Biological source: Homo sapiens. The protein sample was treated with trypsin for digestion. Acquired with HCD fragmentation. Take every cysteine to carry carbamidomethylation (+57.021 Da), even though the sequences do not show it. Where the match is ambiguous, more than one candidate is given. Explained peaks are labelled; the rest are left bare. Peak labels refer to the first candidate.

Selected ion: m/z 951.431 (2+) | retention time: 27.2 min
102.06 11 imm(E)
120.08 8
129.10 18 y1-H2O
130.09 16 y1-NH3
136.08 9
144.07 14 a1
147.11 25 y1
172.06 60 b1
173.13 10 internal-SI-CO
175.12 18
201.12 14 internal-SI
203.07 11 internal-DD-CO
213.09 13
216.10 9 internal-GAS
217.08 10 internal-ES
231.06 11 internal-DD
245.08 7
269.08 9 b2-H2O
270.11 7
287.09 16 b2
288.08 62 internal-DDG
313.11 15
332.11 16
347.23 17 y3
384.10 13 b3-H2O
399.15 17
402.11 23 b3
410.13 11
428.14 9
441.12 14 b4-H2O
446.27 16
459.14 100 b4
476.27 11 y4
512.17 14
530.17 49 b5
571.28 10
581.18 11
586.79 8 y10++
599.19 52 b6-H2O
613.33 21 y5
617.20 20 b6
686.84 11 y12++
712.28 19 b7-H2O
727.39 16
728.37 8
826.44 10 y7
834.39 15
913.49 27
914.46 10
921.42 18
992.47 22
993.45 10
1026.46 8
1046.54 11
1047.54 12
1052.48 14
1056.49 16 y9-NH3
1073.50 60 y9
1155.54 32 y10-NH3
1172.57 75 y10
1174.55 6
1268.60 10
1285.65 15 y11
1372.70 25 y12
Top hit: (ac)-EDDGASIVCSVNHESLK
Certainty: near certain, 99%
Alternatives: none
PTMs: acetylation on the N-terminus
Elemental formula: C77H124N22O32S
Intensity explained: 71%
Protein: Cell adhesion molecule 3 (CADM3, Q8N126)
Precursor neutral mass: 1900.847 Da